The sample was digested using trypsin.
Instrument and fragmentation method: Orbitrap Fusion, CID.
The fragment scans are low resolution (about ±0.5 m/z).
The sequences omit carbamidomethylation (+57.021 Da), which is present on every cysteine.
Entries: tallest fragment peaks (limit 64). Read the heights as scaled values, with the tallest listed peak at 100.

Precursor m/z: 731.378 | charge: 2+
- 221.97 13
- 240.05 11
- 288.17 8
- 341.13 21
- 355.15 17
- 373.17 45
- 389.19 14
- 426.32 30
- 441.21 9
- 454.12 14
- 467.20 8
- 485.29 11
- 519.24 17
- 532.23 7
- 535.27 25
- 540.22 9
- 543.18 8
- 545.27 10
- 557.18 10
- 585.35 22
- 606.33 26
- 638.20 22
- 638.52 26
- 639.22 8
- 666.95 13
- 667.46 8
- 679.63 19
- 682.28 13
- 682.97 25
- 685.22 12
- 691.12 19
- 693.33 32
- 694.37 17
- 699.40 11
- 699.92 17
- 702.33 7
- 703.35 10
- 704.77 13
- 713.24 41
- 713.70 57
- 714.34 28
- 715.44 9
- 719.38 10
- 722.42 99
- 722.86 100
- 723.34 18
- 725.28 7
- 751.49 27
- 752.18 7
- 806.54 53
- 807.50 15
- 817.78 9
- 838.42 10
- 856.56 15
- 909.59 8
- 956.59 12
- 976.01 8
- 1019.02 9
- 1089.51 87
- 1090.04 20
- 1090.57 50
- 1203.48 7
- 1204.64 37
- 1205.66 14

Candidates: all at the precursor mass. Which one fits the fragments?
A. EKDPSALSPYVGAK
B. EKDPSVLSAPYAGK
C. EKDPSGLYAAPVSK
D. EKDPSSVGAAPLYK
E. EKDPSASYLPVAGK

The peptide is EKDPSVLSAPYAGK (B).

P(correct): 0.99
Fragment annotation: 722.86: precursor-H2O++, 1089.51: y11, 806.54: y8, 373.17: b3, 1204.64: y12, 693.33: y7, 751.49: b7-H2O, 606.33: y6, 535.27: y5, 355.15: b3-H2O, 694.37: y7 iso1, 807.50: y8 iso1, 856.56: b8, 1205.66: y12 iso1, 666.95: y13++, 240.05: b2-H2O, 545.27: y11++, 557.18: b5, 838.42: b8-H2O, 540.22: b5-NH3, 909.59: b9-H2O